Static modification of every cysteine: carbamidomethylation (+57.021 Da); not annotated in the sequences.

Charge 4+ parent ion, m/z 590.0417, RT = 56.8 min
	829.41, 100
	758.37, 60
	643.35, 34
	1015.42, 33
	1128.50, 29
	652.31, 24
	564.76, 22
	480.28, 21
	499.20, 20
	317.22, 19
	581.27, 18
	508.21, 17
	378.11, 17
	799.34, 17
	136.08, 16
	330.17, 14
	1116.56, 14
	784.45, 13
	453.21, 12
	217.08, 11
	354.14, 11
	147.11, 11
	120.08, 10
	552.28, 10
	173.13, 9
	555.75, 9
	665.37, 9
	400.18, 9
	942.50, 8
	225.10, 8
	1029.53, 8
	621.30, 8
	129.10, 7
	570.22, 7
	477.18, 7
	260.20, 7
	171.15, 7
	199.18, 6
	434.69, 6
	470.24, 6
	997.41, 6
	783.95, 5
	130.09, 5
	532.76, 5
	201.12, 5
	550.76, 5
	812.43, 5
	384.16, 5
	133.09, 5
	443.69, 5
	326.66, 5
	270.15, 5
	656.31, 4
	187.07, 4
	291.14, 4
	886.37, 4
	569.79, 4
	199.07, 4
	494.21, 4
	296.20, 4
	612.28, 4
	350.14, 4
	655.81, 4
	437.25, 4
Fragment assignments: y1 = 147.11, y2 = 260.20, y3 = 317.22, y4 = 480.28, y5 = 643.35, y6 = 758.37, y7 = 829.41, y8 = 942.50, y9 = 1029.53, y10 = 1116.56, b2 = 225.10, b3 = 354.14, b4 = 453.21, b5 = 581.27, b5(2+) = 291.14, b6 = 652.31, b6(2+) = 326.66, b7 = 799.34, b7(2+) = 400.18, b8 = 886.37, b8(2+) = 443.69, b9 = 1015.42, b9(2+) = 508.21, b10 = 1128.50, b10(2+) = 564.76, b11(2+) = 621.30, y1-H2O = 129.10, y1-NH3 = 130.09, b8-H2O(2+) = 434.69, b9-H2O = 997.41, b9-H2O(2+) = 499.20, b10-H2O(2+) = 555.75, b12-H2O(2+) = 655.81, int IS-CO = 173.13, int AD = 187.07, int SE-H2O = 199.07, int IS = 201.12, int SE = 217.08, int SEL = 330.17, int ADY = 350.14, int YYG = 384.16, immonium Y = 136.08, b12-H2O(2+) iso1 = 656.31
Candidates:
- SHEVQAM(ox)SELISSIADYYGIK (99%)
Elemental formula: C103H161N25O36S
Error: +5.1 ppm
Explained intensity: 82%
Measured neutral mass: 2356.138 Da

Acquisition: Organism of origin: Homo sapiens. Peptides were generated by digestion with trypsin. Fragmentation type: HCD.